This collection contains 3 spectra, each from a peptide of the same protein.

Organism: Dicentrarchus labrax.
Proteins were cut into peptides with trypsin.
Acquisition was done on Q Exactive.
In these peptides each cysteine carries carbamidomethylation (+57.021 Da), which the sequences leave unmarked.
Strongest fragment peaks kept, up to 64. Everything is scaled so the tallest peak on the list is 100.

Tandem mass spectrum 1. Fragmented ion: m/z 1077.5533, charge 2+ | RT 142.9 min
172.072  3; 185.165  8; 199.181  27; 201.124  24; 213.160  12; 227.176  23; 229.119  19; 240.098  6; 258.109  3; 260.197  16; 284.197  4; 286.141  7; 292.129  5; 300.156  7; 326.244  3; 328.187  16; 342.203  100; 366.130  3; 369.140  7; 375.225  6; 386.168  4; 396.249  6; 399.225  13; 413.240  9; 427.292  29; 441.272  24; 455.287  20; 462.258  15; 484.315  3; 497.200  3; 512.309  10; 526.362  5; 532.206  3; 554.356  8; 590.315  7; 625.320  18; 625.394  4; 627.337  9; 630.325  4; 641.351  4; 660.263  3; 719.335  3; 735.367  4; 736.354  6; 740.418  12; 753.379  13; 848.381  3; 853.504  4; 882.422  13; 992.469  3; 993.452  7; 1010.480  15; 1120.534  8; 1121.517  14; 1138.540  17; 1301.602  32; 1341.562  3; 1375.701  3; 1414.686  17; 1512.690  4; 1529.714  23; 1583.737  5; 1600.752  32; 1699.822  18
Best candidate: LLDIVADLYQQEQYSDLK (99%)
Assignments:
  185.165 internal IV-CO
  199.181 a2
  201.124 internal LD-CO
  213.160 internal IV
  227.176 b2
  229.119 internal LD
  240.098 internal QE-H2O
  258.109 internal QE
  260.197 y2
  284.197 internal IVA
  286.141 internal VAD
  292.129 internal YQ
  300.156 internal ADL
  328.187 internal DIV
  342.203 b3
  366.130 internal YSD
  375.225 y3
  386.168 internal QQE
  399.225 internal DIVA
  427.292 a4
  441.272 internal LDIV
  455.287 b4
  462.258 y4
  526.362 a5
  554.356 b5
  625.320 y5
  625.394 b6
  735.367 y6-H2O
  736.354 y6-NH3
  740.418 b7
  753.379 y6
  853.504 b8
  882.422 y7
  992.469 y8-H2O
  993.452 y8-NH3
  1010.480 y8
  1120.534 y9-H2O
  1121.517 y9-NH3
  1138.540 y9
  1301.602 y10
  1414.686 y11
  1512.690 y12-NH3
  1529.714 y12
  1583.737 y13-NH3
  1600.752 y13
  1699.822 y14

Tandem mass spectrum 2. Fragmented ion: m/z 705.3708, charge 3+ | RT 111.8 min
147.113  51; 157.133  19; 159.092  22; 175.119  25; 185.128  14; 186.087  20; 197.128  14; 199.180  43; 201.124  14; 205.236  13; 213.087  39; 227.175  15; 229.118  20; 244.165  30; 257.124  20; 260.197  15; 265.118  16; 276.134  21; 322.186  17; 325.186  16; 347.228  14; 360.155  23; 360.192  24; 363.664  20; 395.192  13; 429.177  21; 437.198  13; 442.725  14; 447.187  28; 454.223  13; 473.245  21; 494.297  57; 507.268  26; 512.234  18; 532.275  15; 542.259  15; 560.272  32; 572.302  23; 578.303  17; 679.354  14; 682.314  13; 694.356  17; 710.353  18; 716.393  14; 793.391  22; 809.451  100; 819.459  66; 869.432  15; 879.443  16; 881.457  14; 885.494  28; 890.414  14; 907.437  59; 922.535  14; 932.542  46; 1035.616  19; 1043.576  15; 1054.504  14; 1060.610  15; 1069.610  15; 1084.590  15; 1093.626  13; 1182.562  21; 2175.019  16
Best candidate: ANALHATNNFQIIPDFSLK (99%)
Assignments:
  147.113 y1
  186.087 b2
  257.124 b3
  260.197 y2
  322.186 internal ALH
  347.228 y3
  360.155 internal PDF
  447.187 internal PDFS
  454.223 b9 2+
  494.297 y4
  507.268 b5
  560.272 internal PDFSL
  578.303 b6
  679.354 b7
  793.391 b8
  819.459 y7
  879.443 a9
  890.414 b9-NH3
  907.437 b9
  932.542 y8
  1043.576 y9-NH3
  1054.504 b10
  1060.610 y9
  1182.562 b11

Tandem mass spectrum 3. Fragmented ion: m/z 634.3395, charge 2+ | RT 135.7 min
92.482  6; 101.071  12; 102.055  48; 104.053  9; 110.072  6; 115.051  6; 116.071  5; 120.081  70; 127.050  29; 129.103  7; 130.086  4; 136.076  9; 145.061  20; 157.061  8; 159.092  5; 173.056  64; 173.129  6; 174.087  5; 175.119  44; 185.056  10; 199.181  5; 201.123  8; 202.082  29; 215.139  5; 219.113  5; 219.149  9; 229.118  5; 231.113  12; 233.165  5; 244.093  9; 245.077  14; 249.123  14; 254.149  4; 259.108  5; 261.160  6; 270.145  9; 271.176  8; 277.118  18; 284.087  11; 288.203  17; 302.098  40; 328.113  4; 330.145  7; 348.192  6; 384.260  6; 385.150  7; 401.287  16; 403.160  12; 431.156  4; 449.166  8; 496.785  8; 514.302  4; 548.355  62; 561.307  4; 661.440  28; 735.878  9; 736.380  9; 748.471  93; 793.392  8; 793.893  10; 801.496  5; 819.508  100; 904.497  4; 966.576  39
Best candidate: GDEFASIFLIR (99%)
Assignments:
  102.055 Imm-E
  120.081 Imm-F
  145.061 a2
  173.056 b2
  173.129 internal SI-CO
  175.119 y1
  201.123 internal SI
  219.113 internal FA
  233.165 internal IF-CO
  245.077 internal DE
  249.123 internal EF-CO
  259.108 internal EF-H2O
  261.160 internal IF
  271.176 y2-NH3
  277.118 internal EF
  284.087 b3-H2O
  288.203 y2
  302.098 b3
  348.192 internal SIF
  384.260 y3-NH3
  401.287 y3
  431.156 b4-H2O
  449.166 b4
  548.355 y4
  661.440 y5
  748.471 y6
  801.496 y7-H2O
  819.508 y7
  966.576 y8

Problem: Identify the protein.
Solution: Ankyrin repeat and FYVE domain containing 1 (ankfy1, A0A8C4E7S8).

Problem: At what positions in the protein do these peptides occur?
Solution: LLDIVADLYQQEQYSDLK (57-74), GDEFASIFLIR (303-313), ANALHATNNFQIIPDFSLK (562-580).

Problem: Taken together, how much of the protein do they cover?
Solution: The peptides include 48 of the 1164 residues of the protein (4%).